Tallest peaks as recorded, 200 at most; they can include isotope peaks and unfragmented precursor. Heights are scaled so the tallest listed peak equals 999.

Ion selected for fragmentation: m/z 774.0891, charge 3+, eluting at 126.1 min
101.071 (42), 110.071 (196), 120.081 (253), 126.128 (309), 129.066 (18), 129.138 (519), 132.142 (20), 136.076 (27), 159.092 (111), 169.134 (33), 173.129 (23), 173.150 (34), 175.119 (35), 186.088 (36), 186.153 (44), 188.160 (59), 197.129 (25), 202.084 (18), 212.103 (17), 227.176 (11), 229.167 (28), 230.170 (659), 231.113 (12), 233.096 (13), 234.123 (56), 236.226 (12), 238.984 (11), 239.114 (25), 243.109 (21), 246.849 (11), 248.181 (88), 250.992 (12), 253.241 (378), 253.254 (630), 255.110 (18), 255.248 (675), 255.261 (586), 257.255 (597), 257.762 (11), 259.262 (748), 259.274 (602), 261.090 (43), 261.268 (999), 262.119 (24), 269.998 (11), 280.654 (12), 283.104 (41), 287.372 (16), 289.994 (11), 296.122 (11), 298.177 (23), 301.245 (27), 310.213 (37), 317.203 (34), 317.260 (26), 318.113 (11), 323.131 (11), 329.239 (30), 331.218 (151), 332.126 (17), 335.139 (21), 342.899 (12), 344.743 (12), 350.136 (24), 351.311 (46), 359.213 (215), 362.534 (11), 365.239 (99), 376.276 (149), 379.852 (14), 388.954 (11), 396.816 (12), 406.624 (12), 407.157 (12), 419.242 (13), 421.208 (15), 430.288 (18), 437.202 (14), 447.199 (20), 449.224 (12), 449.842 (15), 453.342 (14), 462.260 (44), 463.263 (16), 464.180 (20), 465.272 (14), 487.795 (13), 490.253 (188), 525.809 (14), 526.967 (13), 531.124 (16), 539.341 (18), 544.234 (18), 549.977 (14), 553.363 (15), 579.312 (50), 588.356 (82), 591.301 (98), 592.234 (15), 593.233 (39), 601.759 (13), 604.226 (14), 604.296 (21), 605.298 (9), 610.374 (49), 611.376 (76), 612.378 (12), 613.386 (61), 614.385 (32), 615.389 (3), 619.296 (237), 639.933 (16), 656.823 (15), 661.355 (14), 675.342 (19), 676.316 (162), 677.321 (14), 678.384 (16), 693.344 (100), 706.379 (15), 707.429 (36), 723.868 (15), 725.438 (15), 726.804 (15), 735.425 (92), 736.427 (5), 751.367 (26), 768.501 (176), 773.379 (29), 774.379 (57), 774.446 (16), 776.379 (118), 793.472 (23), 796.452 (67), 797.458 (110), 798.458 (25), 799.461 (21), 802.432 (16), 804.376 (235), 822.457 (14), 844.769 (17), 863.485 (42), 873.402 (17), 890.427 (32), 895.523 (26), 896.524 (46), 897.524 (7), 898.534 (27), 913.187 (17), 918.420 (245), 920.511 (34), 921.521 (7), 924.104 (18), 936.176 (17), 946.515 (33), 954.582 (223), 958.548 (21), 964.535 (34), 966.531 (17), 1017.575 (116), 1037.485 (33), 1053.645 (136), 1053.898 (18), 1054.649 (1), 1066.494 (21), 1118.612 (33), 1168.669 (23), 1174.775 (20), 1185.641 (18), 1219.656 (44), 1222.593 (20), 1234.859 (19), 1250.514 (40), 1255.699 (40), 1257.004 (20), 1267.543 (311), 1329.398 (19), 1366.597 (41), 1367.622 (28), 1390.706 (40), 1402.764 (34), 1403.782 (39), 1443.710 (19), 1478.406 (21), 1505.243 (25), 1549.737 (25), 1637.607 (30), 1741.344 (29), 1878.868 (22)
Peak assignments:
- y1 +R, 175.119
- y8, 920.511
- y9 +P, 1017.575
- y10 +T, 1118.612
- y11 +T, 1219.656
- b1 +(+229.16)-S, 317.203
- b2 +I, 430.288
- b4 +TG, 588.356
- b5 +F, 735.425
- b6 +Q, 863.485
- b7 +T, 964.535
- b7-H2O, 946.515
- a5, 707.429
- Imm-Q, 101.071
- Imm-H, 110.071
- Imm-F, 120.081
- Imm-Y, 136.076
- intact tag, 230.170
- reporter ion, 126.128
- reporter ion, 129.138
- b5 13C, 736.427
- y8 13C, 921.521
Possible identities:
  (+229.16)-SITGFQTHTTPVLLAYGER	90%
PTMs: a TMT 6/10/11-plex tag on the N-terminus; Chemical formula: C102[13C]4H167N26[15N]O31; Theoretical neutral mass: 2319.2426 Da; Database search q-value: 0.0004; Measured neutral mass: 2319.245 Da; Residues the ladder does not order: T3-G4, V12-E18

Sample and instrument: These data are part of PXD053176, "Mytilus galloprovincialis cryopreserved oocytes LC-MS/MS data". organism=Mytilus galloprovincialis. Experimental condition: material: oocytes; multiplexed conditions: seawater control, DMSO 1.5 M, ethylene glycol 1.5 M, each cryoprotectant with flash freezing or monitored slow freezing; fraction: 6. The protein sample was treated with trypsin for digestion. Acquisition instrument: LTQ Orbitrap Elite.